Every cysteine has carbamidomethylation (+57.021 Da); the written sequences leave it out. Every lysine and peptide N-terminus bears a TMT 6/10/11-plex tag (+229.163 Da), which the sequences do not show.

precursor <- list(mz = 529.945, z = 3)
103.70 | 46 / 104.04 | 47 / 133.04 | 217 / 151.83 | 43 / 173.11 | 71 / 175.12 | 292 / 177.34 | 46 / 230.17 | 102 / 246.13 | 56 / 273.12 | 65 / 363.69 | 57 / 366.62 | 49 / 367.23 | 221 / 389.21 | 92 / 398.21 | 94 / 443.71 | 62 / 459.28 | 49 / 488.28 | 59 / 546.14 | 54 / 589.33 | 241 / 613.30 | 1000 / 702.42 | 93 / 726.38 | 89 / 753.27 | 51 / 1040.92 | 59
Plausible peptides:
1. HMDLCLTVVDR (confidence 99%)
Modified residues: only the fixed ones | Share of listed intensity explained: 80% | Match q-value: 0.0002 | Protein's organism: Homo sapiens | Measured neutral mass: 1586.813 Da | Order not shown by the fragments: M2-D3, V9-D10
Peak labels:
* 175.12 = y1
* 389.21 = y3
* 488.28 = y4
* 589.33 = y5
* 702.42 = y6
* 367.23 = b1
* 613.30 = b3
* 726.38 = b4
* 363.69 = b4++
* 443.71 = b5++
* 273.12 = y2-NH3
* 133.04 = Imm-C(cam)
* 230.17 = tag ion

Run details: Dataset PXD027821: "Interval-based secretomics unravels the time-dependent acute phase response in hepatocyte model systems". In terms of species, the sample is from Homo sapiens. The sample was digested using trypsin. The spectra were recorded on Q Exactive.